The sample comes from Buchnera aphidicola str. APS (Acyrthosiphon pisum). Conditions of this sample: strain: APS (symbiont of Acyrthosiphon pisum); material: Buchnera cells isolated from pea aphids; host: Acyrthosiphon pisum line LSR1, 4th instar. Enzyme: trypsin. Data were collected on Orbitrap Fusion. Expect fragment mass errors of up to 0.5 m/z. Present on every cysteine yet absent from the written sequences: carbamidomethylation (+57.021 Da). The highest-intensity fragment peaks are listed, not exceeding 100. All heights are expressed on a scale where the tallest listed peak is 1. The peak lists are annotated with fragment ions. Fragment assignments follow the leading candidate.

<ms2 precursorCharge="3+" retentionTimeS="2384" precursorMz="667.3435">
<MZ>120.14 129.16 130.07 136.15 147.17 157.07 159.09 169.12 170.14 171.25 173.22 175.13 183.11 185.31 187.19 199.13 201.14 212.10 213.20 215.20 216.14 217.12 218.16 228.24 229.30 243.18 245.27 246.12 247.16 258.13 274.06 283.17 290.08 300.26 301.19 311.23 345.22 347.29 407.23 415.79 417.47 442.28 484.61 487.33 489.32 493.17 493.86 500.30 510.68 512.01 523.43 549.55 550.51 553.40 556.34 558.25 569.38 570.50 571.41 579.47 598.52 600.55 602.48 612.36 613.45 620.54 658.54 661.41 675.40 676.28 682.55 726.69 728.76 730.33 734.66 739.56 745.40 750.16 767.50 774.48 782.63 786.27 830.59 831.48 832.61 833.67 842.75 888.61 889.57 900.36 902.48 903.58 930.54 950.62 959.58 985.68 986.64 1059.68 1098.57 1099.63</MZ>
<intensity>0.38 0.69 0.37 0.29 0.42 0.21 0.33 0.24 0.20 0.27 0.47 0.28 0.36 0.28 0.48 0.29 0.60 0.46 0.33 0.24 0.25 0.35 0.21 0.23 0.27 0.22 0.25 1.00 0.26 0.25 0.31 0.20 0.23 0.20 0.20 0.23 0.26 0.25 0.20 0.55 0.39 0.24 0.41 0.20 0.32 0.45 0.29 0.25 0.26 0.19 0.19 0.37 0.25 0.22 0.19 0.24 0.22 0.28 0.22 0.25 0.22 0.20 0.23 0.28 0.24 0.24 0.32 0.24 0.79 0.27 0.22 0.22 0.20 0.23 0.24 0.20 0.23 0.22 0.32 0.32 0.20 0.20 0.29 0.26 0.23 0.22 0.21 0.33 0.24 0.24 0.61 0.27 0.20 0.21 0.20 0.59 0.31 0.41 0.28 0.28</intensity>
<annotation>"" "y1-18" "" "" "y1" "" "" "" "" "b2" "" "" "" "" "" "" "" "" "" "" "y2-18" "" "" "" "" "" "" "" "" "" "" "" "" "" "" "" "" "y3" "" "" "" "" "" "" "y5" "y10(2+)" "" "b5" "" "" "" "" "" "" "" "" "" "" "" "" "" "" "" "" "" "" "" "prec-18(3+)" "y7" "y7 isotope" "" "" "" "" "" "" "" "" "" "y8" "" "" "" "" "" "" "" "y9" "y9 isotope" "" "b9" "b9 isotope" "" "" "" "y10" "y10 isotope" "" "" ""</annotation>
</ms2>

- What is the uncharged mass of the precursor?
  First m/z − 1.00728, then × 3: 1999.009 Da.

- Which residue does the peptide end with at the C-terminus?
  K, that is, lysine.

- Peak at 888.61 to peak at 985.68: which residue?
  The spacing of 97.07 matches proline (P), whose residue mass is 97.05.

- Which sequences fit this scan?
  LGAEEISSDIPNVGEAALSK (prob. 99%)

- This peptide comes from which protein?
  DNA-directed RNA polymerase subunit beta (rpoB, P57146), residues 845 to 864.

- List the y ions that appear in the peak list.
  y1, y3, y5, y7, y8, y9 and y10.

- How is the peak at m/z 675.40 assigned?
  At m/z 675.40 the ion is y7, which denotes the last 7 residues (GEAALSK), charge 1+.